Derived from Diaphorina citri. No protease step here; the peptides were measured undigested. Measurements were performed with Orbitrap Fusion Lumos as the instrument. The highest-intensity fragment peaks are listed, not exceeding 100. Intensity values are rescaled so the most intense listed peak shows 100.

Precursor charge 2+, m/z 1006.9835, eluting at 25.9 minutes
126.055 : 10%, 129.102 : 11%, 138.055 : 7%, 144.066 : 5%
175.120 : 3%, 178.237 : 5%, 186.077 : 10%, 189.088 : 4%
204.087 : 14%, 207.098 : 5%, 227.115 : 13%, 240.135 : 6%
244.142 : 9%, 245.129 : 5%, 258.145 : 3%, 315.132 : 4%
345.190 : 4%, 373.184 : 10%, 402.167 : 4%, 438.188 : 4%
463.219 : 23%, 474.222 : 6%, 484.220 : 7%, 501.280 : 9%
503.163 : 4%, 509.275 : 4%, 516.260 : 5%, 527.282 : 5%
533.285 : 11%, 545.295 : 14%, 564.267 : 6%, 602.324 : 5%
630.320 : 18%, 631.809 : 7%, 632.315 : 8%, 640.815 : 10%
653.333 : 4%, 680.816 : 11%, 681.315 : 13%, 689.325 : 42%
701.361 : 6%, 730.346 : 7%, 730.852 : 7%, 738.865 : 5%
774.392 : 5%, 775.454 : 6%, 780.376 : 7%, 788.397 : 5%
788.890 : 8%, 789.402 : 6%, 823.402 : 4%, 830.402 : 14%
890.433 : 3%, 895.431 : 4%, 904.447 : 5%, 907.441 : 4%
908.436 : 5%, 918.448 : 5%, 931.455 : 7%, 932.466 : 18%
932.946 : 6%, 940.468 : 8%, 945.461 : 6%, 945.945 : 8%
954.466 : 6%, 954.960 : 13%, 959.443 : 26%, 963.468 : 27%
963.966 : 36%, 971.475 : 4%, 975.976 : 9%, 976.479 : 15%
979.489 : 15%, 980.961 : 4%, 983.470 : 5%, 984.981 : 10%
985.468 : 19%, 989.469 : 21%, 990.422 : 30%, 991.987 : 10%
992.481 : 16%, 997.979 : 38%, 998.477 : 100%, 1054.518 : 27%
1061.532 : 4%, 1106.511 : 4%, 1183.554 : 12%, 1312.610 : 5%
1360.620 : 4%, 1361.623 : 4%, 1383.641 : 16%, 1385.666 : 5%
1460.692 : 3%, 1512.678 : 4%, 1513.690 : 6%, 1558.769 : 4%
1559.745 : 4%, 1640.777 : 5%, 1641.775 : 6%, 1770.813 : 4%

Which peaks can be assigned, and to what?
189.088 y2-H2O | 207.098 y2 | 227.115 b2-NH3 | 240.135 internal EK-H2O | 244.142 b2 | 258.145 internal EK | 345.190 a3 | 373.184 b3 | 438.188 y5 | 501.280 b4 | 602.324 a5 | 630.320 b5 | 631.809 b10++ | 632.315 b10++ 13C | 680.816 b11-NH3++ | 681.315 b11-NH3++ 13C | 689.325 b11++ | 701.361 b6 | 730.346 b12-NH3++ | 730.852 b12-NH3++ 13C | 738.865 b12++ | 788.397 b13++ | 823.402 b14-NH3++ | 830.402 b7 | 890.433 y9-NH3 | 895.431 b16-NH3++ | 907.441 y9 | 931.455 a8 | 945.461 b17-H2O++ | 945.945 b17-NH3++ | 954.466 b17++ | 954.960 y17-NH3++ | 959.443 b8 | 963.468 y17++ | 963.966 y17++ 13C | 997.979 precursor-H2O++ | 998.477 precursor-NH3++ | 1054.518 y10 | 1106.511 b9 | 1183.554 y11 | 1312.610 y12 | 1360.620 b11-NH3 | 1361.623 b11-NH3 13C | 1383.641 y13 | 1512.678 y14 | 1513.690 y14 13C | 1558.769 b13-NH3 | 1640.777 y15 | 1641.775 y15 13C

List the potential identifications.
SREKEAEEFRDVVSGSTS (confidence 99%)

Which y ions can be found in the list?
y2, y5, y9, y10, y11, y12, y13, y14, y15 and y17.

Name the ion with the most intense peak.
That peak, m/z 998.477, is precursor-NH3++: the whole peptide after loss of ammonia.